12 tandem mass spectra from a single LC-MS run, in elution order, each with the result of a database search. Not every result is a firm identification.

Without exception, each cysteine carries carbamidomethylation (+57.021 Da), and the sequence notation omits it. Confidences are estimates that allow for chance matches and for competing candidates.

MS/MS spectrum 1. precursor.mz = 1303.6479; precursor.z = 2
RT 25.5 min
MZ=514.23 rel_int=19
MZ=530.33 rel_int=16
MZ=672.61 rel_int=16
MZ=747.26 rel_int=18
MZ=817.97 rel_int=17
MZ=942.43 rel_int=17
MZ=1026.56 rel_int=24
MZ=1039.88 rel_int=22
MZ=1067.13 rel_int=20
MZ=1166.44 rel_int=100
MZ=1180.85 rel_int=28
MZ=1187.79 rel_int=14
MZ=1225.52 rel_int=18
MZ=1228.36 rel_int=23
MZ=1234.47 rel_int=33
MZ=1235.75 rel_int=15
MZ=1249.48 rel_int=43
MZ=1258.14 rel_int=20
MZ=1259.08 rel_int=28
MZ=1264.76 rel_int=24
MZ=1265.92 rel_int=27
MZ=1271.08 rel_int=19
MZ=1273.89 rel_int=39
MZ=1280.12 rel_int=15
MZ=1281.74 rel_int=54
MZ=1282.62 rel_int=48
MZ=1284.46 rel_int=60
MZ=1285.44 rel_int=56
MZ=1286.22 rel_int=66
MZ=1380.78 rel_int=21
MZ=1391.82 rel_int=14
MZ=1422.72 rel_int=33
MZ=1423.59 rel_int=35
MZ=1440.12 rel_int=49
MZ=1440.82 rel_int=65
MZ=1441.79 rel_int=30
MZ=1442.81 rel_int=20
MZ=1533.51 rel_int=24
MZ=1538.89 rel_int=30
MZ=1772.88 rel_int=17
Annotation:
1039.88 → b20^2
1166.44 → b11
1187.79 → y12
1284.46 → y13
1285.44 → y13 13C
1440.82 → y14
1441.79 → y14 13C
1772.88 → y17-NH3
Call: SCTAPTAQPHDRPLTASSSLAPGQR
Confidence in the match: low

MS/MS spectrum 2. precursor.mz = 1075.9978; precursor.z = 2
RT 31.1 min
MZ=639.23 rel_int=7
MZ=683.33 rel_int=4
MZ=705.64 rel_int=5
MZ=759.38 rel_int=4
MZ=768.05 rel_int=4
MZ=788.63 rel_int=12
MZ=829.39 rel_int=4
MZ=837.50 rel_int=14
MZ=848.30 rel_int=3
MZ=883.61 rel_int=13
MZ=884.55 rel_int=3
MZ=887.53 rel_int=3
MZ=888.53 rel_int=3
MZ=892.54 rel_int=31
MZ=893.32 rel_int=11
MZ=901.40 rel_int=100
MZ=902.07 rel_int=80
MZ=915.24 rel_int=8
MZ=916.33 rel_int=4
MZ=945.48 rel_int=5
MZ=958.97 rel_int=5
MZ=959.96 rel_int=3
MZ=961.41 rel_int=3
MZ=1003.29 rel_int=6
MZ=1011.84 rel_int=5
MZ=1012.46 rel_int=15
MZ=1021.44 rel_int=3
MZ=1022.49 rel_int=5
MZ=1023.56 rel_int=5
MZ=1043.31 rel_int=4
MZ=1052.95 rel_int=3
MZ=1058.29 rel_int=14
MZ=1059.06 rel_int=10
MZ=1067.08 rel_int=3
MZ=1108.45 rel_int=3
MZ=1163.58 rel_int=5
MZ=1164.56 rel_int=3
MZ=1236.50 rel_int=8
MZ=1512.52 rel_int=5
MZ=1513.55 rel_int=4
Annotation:
639.23 → y6
768.05 → y7
788.63 → y13^2
892.54 → y15-H2O^2
901.40 → y15^2
915.24 → y8
916.33 → y8 13C
945.48 → b8
958.97 → y16^2
1043.31 → y9
1067.08 → precursor-H2O^2
1108.45 → b9
1236.50 → b10
1512.52 → b12
1513.55 → b12 13C
Call: FSDPERVNYKFESGTCSK
Confidence in the match: high
PTMs: only the fixed ones | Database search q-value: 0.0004 | Species: Homo sapiens

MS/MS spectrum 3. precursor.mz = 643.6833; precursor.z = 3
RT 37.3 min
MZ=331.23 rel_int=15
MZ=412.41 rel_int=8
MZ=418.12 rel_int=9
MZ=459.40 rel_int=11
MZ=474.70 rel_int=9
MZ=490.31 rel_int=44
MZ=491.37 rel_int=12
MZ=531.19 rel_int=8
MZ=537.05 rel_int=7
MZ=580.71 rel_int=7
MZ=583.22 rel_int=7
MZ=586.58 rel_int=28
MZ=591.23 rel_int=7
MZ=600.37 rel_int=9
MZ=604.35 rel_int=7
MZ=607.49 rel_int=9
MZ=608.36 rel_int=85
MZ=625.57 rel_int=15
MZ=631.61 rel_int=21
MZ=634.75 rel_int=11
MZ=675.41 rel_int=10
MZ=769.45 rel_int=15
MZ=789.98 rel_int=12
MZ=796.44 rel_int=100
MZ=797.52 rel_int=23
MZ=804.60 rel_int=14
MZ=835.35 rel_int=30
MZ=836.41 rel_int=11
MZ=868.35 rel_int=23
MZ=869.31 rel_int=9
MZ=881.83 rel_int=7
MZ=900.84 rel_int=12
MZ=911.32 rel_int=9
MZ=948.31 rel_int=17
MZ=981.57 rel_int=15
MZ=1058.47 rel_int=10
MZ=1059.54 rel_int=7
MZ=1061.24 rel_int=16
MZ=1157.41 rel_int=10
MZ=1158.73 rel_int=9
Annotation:
331.23 → y3
459.40 → y4
474.70 → y8^2
531.19 → y9^2
586.58 → y15^3
675.41 → y6
769.45 → b7
835.35 → y7
836.41 → y7 13C
868.35 → b8
869.31 → b8 13C
948.31 → y8
981.57 → b9
Call: GDRNVNLVLLCSEKPSK
Confidence in the match: fairly high
PTMs: only the fixed ones | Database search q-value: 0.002 | Species: Homo sapiens

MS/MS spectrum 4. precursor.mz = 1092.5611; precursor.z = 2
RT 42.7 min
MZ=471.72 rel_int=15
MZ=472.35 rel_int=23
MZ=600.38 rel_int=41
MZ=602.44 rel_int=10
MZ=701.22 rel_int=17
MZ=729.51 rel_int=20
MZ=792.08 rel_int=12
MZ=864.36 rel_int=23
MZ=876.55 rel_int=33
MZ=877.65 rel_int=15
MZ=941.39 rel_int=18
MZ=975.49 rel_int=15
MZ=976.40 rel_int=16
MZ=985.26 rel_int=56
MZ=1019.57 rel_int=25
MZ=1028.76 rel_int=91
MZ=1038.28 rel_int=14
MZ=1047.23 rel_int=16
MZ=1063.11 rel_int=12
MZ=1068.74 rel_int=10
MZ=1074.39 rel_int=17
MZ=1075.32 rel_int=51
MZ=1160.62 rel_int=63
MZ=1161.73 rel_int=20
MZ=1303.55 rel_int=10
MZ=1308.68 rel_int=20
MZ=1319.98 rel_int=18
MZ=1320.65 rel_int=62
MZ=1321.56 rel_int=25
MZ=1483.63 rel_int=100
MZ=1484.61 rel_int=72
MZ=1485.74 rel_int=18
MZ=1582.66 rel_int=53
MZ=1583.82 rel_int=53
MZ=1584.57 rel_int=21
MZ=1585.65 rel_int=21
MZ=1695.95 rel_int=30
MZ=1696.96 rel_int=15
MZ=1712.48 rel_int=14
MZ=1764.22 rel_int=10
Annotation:
472.35 → y4
600.38 → y5
602.44 → b6
701.22 → b7
729.51 → y6
792.08 → y13^2
864.36 → b8
876.55 → y7
877.65 → y7 13C
941.39 → y16^2
975.49 → y8
985.26 → y17^2
1019.57 → y18-H2O^2
1028.76 → y18^2
1160.62 → y10
1161.73 → y10 13C
1303.55 → y11-NH3
1308.68 → b12
1320.65 → y11
1321.56 → y11 13C
1483.63 → y12
1484.61 → y12 13C
1582.66 → y13
1583.82 → y13 13C
1695.95 → y14
1696.96 → y14 13C
Call: KSSGEIVYCGQVFEKSPLR
Confidence in the match: high
PTMs: only the fixed ones | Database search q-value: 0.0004 | Species: Homo sapiens

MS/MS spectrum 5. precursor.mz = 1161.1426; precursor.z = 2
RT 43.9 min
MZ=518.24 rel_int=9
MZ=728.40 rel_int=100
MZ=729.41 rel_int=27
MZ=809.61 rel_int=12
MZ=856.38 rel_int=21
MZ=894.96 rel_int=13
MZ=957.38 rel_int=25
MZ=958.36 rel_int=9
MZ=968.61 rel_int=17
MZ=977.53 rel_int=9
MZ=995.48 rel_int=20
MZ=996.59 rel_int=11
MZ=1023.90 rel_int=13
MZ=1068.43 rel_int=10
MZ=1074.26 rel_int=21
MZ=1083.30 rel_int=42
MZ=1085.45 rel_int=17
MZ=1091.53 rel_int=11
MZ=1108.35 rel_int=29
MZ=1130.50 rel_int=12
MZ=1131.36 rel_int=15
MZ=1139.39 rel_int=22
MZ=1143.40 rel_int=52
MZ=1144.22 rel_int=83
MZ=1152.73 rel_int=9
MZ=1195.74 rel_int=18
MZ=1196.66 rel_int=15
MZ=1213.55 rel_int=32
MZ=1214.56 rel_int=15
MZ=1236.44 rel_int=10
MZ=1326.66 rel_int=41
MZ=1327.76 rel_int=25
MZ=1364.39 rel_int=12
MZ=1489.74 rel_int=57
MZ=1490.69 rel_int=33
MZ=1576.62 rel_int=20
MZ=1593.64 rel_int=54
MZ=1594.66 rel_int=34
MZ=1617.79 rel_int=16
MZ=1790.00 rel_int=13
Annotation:
518.24 → y4
728.40 → y6
729.41 → y6 13C
809.61 → y13^2
856.38 → y7
894.96 → y15^2
957.38 → y8
958.36 → y8 13C
968.61 → y16^2
995.48 → b9
996.59 → b9 13C
1068.43 → y9-NH3
1083.30 → y18^2
1085.45 → y9
1108.35 → b10
1213.55 → y10
1214.56 → y10 13C
1236.44 → b11
1326.66 → y11
1327.76 → y11 13C
1489.74 → y12
1490.69 → y12 13C
1576.62 → b14-NH3
1593.64 → b14
1594.66 → b14 13C
1617.79 → y13
Call: GVTQFGNKYIQQTKPLTLER
Confidence in the match: high
PTMs: none | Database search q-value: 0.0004 | Species: Homo sapiens

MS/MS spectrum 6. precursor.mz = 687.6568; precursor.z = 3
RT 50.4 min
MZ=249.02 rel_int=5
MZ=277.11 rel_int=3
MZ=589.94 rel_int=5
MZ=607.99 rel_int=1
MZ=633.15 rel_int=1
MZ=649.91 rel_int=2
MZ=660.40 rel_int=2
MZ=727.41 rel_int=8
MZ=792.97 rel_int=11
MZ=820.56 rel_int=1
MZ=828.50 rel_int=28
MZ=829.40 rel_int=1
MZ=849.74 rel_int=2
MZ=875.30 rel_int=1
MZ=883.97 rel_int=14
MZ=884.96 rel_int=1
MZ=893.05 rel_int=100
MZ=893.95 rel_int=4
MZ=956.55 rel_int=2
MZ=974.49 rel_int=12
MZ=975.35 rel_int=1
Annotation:
249.02 → a2
277.11 → b2
649.91 → y15^3
727.41 → y11^2
792.97 → y12^2
828.50 → y13^2
883.97 → y14-H2O^2
893.05 → y14^2
974.49 → y15^2
Call: LYEAMCEFHEAEKLYK
Confidence in the match: fairly high
PTMs: only the fixed ones | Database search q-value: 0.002 | Species: Homo sapiens

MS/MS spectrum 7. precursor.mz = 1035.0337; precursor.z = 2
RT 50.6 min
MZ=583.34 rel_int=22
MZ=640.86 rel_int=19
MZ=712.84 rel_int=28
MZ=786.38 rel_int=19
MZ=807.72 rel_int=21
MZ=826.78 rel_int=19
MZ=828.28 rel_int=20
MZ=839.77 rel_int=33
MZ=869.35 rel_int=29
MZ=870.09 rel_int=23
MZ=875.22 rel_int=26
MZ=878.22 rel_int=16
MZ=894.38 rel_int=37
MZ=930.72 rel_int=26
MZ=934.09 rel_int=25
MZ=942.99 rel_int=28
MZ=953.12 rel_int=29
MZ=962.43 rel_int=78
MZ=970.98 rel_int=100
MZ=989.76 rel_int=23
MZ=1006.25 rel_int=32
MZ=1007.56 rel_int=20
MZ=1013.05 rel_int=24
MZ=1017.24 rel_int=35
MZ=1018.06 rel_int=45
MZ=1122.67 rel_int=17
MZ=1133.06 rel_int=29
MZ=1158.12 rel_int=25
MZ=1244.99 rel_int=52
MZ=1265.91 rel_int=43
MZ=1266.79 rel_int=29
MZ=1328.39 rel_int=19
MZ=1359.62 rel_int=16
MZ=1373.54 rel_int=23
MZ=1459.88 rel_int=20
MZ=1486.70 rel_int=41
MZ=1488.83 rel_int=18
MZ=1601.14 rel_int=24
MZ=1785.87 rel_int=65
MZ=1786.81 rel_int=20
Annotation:
583.34 → y4
786.38 → b8-H2O
934.09 → y16-H2O^2
942.99 → y16^2
962.43 → b17^2
1007.56 → y8-NH3
1265.91 → y10
1266.79 → y10 13C
1373.54 → b13
1486.70 → b14
1785.87 → b16
1786.81 → b16 13C
Call: ALETCGGDLKQAEIWLHK
Confidence in the match: high
PTMs: only the fixed ones | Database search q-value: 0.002 | Species: Homo sapiens

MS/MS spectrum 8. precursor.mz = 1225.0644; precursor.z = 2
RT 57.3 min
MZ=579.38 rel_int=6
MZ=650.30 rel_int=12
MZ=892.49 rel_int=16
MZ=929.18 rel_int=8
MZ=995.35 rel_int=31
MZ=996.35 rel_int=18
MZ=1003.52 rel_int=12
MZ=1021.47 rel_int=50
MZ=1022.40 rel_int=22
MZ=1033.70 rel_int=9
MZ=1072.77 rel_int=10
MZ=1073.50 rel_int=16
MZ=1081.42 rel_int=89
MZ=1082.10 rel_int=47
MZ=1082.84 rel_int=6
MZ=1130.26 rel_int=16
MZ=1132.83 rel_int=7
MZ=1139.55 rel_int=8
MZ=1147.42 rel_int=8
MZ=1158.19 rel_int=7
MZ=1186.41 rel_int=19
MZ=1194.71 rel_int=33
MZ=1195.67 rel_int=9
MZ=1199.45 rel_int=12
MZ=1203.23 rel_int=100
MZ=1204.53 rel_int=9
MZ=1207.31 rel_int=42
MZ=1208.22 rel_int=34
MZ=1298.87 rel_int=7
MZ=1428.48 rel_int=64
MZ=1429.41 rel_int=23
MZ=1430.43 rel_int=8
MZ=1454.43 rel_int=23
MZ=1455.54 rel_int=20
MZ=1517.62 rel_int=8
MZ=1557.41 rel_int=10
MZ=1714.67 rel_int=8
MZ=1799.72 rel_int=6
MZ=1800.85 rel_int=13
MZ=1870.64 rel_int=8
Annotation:
579.38 → y4
650.30 → y5
892.49 → y7
995.35 → b8
996.35 → b8 13C
1003.52 → y16^2 or y8-H2O
1021.47 → y8
1022.40 → y8 13C
1073.50 → b18^2
1081.42 → y17^2
1199.45 → b10
1428.48 → b12
1429.41 → b12 13C
1714.67 → y14
1799.72 → b15
1870.64 → b16
Call: TADRQYMEGFNDELEAFKER
Confidence in the match: high
PTMs: none | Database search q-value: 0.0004 | Species: Homo sapiens

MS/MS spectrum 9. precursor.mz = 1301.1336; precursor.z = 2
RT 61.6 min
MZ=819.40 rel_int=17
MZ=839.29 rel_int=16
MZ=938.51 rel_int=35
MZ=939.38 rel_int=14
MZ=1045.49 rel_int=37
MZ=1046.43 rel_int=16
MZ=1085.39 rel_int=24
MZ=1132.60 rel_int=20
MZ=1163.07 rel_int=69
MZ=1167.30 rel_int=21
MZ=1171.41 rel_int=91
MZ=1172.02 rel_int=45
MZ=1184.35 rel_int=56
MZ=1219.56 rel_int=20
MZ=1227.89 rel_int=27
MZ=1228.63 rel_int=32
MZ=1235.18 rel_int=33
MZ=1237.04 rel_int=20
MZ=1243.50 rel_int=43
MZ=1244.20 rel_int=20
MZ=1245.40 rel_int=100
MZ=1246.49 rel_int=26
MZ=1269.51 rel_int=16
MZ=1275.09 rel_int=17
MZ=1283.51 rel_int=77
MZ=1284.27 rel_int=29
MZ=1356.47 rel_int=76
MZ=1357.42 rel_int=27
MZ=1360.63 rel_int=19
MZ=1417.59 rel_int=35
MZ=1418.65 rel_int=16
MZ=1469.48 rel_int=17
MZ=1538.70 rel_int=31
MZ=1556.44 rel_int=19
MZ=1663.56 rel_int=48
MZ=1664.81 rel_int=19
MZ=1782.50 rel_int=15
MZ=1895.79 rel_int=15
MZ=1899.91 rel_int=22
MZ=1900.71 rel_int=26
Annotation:
819.40 → y7
839.29 → b7
938.51 → b8
939.38 → b8 13C
1045.49 → y9
1046.43 → y9 13C
1085.39 → b9
1132.60 → y10
1167.30 → b10-NH3
1171.41 → b21^2
1184.35 → b10
1243.50 → y22^2
1245.40 → y11
1246.49 → y11 13C
1356.47 → b12
1357.42 → b12 13C
1360.63 → y12
1417.59 → y13
1418.65 → y13 13C
1469.48 → b13
1538.70 → b14-H2O
1556.44 → b14
1663.56 → y15
1782.50 → b16
1895.79 → b17
1899.91 → y17
Call: DTSNHFHVFVGDLSPEITTEDIK
Confidence in the match: high
PTMs: none | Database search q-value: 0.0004 | Species: Homo sapiens

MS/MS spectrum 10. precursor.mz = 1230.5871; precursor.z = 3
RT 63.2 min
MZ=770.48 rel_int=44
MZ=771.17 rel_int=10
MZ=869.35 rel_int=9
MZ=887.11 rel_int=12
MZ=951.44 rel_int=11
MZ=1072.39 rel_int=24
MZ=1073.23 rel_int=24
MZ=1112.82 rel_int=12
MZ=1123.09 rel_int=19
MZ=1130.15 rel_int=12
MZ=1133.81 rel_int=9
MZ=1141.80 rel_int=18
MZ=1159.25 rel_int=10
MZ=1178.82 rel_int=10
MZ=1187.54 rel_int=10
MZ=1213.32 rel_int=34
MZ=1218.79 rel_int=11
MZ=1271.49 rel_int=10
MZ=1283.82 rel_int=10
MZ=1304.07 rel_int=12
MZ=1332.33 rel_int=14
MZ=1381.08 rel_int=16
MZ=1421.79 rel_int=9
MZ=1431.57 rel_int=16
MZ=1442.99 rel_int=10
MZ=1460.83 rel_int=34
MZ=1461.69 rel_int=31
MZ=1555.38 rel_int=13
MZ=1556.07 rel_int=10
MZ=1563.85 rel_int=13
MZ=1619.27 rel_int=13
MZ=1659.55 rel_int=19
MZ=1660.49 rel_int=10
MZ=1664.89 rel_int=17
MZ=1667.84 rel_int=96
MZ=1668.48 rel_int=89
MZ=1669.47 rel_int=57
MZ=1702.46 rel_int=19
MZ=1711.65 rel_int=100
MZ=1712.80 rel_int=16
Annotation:
770.48 → y7
869.35 → y8
887.11 → y15^2 or b16-NH3^2
1072.39 → y19^2
1130.15 → y20^2
1213.32 → b11-H2O
1304.07 → y23^2
1332.33 → b12
1431.57 → b13
1460.83 → b26^2
1555.38 → y28^2
1619.27 → y29^2
1667.84 → y30^2
1702.46 → y31-H2O^2
1711.65 → y31^2
Call: MHSPQTSAMLFTVDNEAGKITCLCQVPQNAANR
Confidence in the match: fairly high
PTMs: only the fixed ones | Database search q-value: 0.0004 | Species: Homo sapiens

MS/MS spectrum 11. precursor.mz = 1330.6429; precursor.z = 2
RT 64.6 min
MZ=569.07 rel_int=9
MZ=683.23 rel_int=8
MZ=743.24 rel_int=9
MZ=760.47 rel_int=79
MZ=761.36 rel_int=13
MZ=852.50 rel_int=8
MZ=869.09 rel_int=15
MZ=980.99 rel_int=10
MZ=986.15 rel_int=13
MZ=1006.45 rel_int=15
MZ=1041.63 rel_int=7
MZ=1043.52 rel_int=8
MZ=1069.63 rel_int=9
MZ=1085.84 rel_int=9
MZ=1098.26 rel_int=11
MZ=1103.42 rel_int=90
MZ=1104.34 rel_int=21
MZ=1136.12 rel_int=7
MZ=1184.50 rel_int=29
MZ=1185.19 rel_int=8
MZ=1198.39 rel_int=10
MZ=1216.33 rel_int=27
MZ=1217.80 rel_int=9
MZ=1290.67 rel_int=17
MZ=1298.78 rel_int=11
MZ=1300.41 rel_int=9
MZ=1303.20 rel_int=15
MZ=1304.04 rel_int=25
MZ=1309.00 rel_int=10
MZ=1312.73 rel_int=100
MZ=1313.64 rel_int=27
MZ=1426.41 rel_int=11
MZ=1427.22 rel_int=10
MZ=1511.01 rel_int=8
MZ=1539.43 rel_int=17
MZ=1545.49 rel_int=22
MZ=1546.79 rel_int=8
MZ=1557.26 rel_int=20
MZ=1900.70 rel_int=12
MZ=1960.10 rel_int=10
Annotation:
683.23 → b6-H2O
743.24 → y6-NH3
760.47 → y6
761.36 → y6 13C
869.09 → b8-H2O
986.15 → b9
1006.45 → y8
1103.42 → y9
1104.34 → y9 13C
1184.50 → y21^2 or b11-H2O
1198.39 → y10-H2O
1216.33 → y10
1426.41 → b13-H2O
1427.22 → b13-H2O 13C
1539.43 → b14-H2O
1545.49 → y13
1900.70 → b17
Call: EYFGGFGEVESIELPMDNKTNKR
Confidence in the match: fairly high
PTMs: none | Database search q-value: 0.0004 | Species: Homo sapiens

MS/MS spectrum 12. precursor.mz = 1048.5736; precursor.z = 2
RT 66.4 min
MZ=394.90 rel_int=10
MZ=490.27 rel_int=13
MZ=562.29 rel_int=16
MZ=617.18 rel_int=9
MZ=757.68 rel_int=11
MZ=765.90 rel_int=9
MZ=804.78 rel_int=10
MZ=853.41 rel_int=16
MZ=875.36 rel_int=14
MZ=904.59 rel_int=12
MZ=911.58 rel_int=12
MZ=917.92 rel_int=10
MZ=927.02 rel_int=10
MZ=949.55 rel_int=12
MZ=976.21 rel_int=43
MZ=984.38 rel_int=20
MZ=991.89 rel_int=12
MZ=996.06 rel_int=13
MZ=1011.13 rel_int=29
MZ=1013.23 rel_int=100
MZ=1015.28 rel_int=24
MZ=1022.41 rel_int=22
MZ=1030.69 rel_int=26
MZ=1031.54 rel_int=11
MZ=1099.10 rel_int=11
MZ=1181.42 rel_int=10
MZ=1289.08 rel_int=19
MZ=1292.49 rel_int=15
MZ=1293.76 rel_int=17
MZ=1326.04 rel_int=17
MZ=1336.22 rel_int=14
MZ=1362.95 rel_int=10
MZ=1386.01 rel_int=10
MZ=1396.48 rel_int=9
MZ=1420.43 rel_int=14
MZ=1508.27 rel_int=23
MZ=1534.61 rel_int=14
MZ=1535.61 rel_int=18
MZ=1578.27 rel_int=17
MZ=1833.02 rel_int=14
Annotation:
562.29 → y5
617.18 → b5-NH3
853.41 → y15^2
875.36 → b15^2
991.89 → y17^2
1292.49 → y11
1534.61 → b13
Call: LYNKDAVIEFLLDKSAEK
Confidence in the match: fairly high
PTMs: none | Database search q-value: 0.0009 | Species: Homo sapiens

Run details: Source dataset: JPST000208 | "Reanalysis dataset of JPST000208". Organism(s): Homo sapiens. SILAC-labelled cell lysates (SW480 light, SW620 heavy) mixed, digested, separated by strong cation exchange fractionation followed by reversed-phase nanoLC-MS/MS with CID on an LTQ Orbitrap Velos. Conditions of this sample: material: cultured cells; health: colorectal cancer; mixed cell lines: SW480 (non-metastatic) and SW620 (metastatic). Proteins were subjected to digestion with trypsin. Note that the instrument was LTQ Orbitrap Velos. Fragment m/z values are accurate only to about 0.5.